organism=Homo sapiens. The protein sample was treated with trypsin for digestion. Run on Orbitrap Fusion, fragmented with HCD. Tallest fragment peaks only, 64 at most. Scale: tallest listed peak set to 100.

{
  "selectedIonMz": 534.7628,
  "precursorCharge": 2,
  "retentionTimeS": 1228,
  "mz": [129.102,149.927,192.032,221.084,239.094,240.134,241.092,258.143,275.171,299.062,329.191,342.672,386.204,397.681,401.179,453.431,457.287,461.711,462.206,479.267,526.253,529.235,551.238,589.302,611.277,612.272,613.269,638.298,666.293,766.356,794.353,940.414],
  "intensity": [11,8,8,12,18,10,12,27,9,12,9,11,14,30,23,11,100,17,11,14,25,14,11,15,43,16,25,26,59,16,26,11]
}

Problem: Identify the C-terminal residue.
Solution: Lysine (K).

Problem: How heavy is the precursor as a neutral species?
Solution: In daltons, 1067.511, from (m/z − 1.00728) × 2.

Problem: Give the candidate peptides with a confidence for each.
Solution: {"REDQHQQK": 0.98}

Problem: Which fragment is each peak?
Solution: y1-H2O = 129.102, y2-NH3 = 258.143, y2 = 275.171, y3-NH3 = 386.204, b6 2+ = 397.681, b3 = 401.179, b7 2+ = 461.711, precursor-NH3 2+ = 526.253, b4 = 529.235, a5 = 638.298, b5 = 666.293, a6 = 766.356, b6 = 794.353

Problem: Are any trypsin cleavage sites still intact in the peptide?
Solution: Count: 1. Location: after R1.

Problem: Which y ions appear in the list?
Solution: y2.